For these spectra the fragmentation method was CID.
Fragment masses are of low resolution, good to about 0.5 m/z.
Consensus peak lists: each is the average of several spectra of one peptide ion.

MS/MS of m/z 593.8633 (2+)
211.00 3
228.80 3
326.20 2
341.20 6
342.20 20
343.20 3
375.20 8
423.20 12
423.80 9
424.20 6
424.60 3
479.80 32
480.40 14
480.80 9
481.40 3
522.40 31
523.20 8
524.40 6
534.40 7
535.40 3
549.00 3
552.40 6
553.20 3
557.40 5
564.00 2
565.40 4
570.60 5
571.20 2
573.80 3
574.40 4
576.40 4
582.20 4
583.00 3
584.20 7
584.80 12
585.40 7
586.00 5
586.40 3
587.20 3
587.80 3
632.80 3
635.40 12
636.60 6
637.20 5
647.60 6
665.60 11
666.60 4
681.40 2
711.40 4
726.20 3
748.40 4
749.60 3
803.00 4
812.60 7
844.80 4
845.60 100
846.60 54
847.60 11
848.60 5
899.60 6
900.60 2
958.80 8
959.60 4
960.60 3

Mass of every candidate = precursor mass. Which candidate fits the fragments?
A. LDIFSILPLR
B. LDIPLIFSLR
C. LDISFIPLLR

(B)

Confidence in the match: 99%
Peak labels:
- 845.60: y7
- 846.60: y7 isotope
- 479.80: y8 2+
- 522.40: y4
- 342.20: b3
- 423.20: y7 2+
- 635.40: y5
- 584.80: prec-H2O 2+
- 665.60: b6
- 958.80: y8
- 375.20: y3 or y6 2+
- 812.60: b7
- 534.40: b5-H2O
- 636.60: y5 isotope
- 899.60: b8
- 552.40: b5
- 666.60: b6 isotope
- 900.60: b8 isotope